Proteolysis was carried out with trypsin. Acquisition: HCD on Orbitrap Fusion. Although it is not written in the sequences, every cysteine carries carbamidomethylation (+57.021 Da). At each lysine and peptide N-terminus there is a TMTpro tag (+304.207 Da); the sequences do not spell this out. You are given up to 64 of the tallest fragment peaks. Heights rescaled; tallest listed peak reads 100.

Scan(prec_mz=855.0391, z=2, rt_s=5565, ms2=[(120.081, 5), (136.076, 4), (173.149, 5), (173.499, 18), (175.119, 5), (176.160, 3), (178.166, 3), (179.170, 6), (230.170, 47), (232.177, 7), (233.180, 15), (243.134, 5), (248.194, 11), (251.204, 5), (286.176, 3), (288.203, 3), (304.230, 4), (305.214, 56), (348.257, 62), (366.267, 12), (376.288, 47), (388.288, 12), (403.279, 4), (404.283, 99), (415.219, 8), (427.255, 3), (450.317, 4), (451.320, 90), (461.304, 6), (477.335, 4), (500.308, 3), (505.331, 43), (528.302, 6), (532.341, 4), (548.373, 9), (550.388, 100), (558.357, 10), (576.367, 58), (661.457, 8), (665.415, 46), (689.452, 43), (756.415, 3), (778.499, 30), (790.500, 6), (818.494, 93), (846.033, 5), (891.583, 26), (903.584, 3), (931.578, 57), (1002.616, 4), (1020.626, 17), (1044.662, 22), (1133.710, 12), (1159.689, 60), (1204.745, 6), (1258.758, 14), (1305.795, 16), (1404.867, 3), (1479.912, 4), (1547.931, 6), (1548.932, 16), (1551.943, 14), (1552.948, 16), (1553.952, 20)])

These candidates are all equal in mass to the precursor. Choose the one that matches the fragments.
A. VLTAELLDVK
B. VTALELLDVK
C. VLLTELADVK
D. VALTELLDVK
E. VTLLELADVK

B (VTALELLDVK).

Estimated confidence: secure
Identified fragments: y1 = 451.320 | y2 = 550.388 | y3 = 665.415 | y4 = 778.499 | y5 = 891.583 | y6 = 1020.626 | y7 = 1133.710 | y8 = 1204.745 | y9 = 1305.795 | b1 = 404.283 | b2 = 505.331 | b3 = 576.367 | b4 = 689.452 | b5 = 818.494 | b6 = 931.578 | b7 = 1044.662 | b8 = 1159.689 | b9 = 1258.758 | y6-H2O = 1002.616 | b3-H2O = 558.357 | a1 = 376.288 | a2 = 477.335 | a3 = 548.373 | a4 = 661.457 | a5 = 790.500 | a6 = 903.584 | parent-H2O++ = 846.033 | int LE = 243.134 | int TAL = 286.176 | int TALE = 415.219 | int ALEL = 427.255 | intact tag = 305.214